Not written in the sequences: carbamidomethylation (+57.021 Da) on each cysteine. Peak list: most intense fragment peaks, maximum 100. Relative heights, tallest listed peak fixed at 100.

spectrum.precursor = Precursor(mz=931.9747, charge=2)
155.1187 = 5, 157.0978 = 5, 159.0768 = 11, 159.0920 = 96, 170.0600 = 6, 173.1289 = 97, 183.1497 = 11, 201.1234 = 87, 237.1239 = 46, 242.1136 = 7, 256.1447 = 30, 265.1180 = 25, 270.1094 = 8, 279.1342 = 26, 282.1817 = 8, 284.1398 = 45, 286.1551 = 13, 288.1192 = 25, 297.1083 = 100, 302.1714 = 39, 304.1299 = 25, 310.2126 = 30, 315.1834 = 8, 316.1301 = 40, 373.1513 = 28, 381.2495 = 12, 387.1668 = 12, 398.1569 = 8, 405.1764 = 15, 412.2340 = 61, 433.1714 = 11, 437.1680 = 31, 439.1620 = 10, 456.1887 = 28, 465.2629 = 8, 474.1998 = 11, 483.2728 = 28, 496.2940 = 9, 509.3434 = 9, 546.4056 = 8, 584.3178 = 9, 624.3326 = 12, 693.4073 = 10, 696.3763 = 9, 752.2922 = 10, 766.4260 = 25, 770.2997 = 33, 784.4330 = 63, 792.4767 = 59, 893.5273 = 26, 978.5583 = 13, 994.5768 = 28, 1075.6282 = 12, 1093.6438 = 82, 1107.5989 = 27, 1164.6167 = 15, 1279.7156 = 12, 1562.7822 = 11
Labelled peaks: y2 +YD 297.1083; y3 +T 398.1569; y6 +WEG 770.2997; b2 +TV 201.1234; b3 +T 302.1714; b7 784.4330; b9 +PI 994.5768; b10 +V 1093.6438; b11 +W 1279.7156; y4-18 437.1680; y6-18 752.2922; b6-17 696.3763; b7-18 766.4260; b10-18 1075.6282; a2 173.1289; internal GT 159.0768; internal TY-28 237.1239; internal PW-28 256.1447; internal TY 265.1180; internal EGT-18 270.1094; internal API 282.1817; internal PW 284.1398; internal VW 286.1551; internal EGT 288.1192; internal PIV 310.2126; internal WK 315.1834; internal WE 316.1301; internal WEG 373.1513; internal APIV 381.2495; internal PWK 412.2340; internal WEGT 474.1998; internal PWKA 483.2728; internal PIVW 496.2940; internal PWKAPI 693.4073; Imm-W 159.0920
ID: TVTPWKAPIVWEGTYD - confident, 99%
Modified residues: none | Monoisotopic mass: 1861.9251 Da | Error: +5.3 ppm | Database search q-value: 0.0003 | Protein match: N-acetyllactosaminide alpha-1,3-galactosyltransferase (Ggta1, P23336) | Species: Mus musculus | Neutral mass: 1861.935 Da

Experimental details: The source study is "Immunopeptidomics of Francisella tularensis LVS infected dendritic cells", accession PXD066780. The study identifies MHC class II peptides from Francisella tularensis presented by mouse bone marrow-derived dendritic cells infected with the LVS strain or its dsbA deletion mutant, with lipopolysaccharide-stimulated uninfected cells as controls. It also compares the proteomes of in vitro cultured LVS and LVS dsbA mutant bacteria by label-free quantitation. Protease: none. Spectra were acquired on Q Exactive.